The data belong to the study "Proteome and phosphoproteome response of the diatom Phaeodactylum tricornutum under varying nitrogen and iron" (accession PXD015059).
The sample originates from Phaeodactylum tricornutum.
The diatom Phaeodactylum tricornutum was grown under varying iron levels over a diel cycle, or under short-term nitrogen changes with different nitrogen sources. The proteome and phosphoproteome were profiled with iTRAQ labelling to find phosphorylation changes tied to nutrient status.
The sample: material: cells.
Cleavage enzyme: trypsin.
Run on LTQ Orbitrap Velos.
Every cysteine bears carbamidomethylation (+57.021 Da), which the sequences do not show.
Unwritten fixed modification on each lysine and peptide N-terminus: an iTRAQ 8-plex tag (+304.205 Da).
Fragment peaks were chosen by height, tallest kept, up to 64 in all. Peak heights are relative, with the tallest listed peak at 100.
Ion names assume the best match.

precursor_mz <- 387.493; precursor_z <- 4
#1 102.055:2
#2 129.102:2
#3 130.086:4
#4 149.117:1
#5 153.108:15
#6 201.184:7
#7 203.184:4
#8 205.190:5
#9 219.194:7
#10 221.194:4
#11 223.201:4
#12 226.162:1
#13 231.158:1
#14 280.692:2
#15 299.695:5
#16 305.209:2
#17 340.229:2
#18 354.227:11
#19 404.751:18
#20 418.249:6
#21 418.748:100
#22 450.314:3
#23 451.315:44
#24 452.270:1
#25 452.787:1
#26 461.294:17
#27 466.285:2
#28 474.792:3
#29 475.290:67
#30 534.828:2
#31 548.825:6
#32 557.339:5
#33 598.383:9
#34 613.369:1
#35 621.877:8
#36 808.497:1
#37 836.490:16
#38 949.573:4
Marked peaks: 451.315 -> y1+ +K, 226.162 -> y1++, 598.383 -> y2+ +F, 299.695 -> y2++, 231.158 -> b1++ +R, 280.692 -> b2++ +V, 354.227 -> b3++ +F, 836.490 -> b4+ +E, 418.748 -> b4++, 949.573 -> b5+ +L, 475.290 -> b5++, 548.825 -> b6++ +F, 466.285 -> b5-H2O++, 808.497 -> a4+, 102.055 -> imm. E, 305.209 -> intact tag
Best hit: RVFELFK [near certain]
Modifications: only the fixed ones
Chemical formula: C60[13C]14H119N17[15N]2O16
Theoretical neutral mass: 1545.9493 Da
Intensity explained: 70%
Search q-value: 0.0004
Order taken from the database: none